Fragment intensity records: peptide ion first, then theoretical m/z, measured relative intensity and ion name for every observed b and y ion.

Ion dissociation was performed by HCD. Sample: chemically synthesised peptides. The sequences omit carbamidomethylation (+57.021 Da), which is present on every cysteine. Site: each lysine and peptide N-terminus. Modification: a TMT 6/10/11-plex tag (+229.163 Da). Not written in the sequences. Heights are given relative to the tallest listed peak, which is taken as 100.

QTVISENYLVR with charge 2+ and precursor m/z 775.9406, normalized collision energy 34
175.119	100	y1
274.187	12	y2
358.229	95	b1
387.271	8	y3
459.276	58	b2
550.335	10	y4
558.345	66	b3
664.378	39	y5
671.429	58	b4
758.461	24	b5
793.420	9	y6
880.452	31	y7
887.504	27	b6
993.536	35	y8
1001.547	43	b7
1092.605	17	y9
1164.610	21	b8
1193.652	40	y10
1277.694	10	b9
1376.762	10	b10

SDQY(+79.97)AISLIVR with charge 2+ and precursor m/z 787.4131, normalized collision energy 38
175.119	100	y1
274.187	25	y2
317.202	25	b1
387.271	23	y3
432.229	96	b2
500.355	16	y4
560.288	23	b3
587.388	29	y5
700.472	8	y6
771.509	15	y7
803.317	27	b4
874.355	50	b5
987.439	23	b6
1014.538	8	y8
1074.471	13	b7
1142.597	11	y9
1187.555	10	b8
1257.624	11	y10
1300.639	13	b9
1399.707	14	b10

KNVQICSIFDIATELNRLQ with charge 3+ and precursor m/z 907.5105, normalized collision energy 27
147.076	14	y1
260.160	7	y2
400.773	7	b3 2+
416.262	7	y3
464.803	14	b4 2+
521.345	29	b5 2+
530.305	14	y4
601.360	29	b6 2+
643.389	21	y5
644.876	29	b7 2+
701.418	71	b8 2+
772.431	14	y6
774.952	50	b9 2+
832.466	100	b10 2+
873.479	43	y7
889.008	71	b11 2+
924.526	57	b12 2+
944.516	50	y8
975.050	14	b13 2+
1039.571	14	b14 2+
1057.600	21	y9
1096.114	14	b15 2+
1172.627	14	y10
1231.186	7	b17 2+
1287.728	14	b18 2+
1288.745	14	b7
1319.695	21	y11

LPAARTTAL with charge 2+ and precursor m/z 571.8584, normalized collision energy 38
132.102	6	y1
203.139	10	y2
304.187	1	y3
343.254	100	b1
369.745	17	b5 2+
400.735	4	y8 2+
420.269	3	b6 2+
440.307	1	b2
470.793	5	b7 2+
506.311	9	b8 2+
511.344	13	b3
561.336	2	y5
582.381	11	b4
632.373	2	y6
703.410	3	y7
800.462	88	y8

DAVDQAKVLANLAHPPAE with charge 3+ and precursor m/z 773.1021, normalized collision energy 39
148.060	3	y1
219.098	9	y2
316.150	53	y3
345.197	15	b1
413.203	100	y4
416.234	8	b2
515.303	8	b3
550.262	2	y5
593.845	22	b7 2+
630.330	21	b4
643.379	25	b8 2+
699.922	20	b9 2+
735.440	21	b10 2+
758.388	3	b5
792.461	63	b11 2+
829.425	4	b6
849.004	26	b12 2+
884.522	19	b13 2+
953.052	2	b14 2+
1186.683	3	b7
1285.752	1	b8
1398.836	1	b9
1583.916	1	b11

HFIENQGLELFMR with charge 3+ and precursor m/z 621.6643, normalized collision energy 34
175.119	35	y1
257.652	17	b2 2+
306.159	15	y2
314.194	16	b3 2+
367.229	69	b1
378.716	40	b4 2+
435.737	49	b5 2+
453.228	35	y3
497.263	3	y8 2+
499.766	26	b6 2+
514.298	100	b2
528.277	49	b7 2+
566.312	57	y4
627.382	60	b3
649.341	6	b9 2+
695.354	78	y5
756.424	38	b4
808.439	23	y6
865.460	89	y7
870.467	23	b5
993.519	9	y8
1055.547	7	b7
1107.562	10	y9

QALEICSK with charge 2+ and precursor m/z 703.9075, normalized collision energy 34
358.229	100	b1
376.276	30	y1
429.266	80	b2
463.308	40	y2
542.350	50	b3
623.338	70	y3
671.393	90	b4
736.422	50	y4
784.477	30	b5
865.465	50	y5
944.507	10	b6
978.549	30	y6
1049.586	40	y7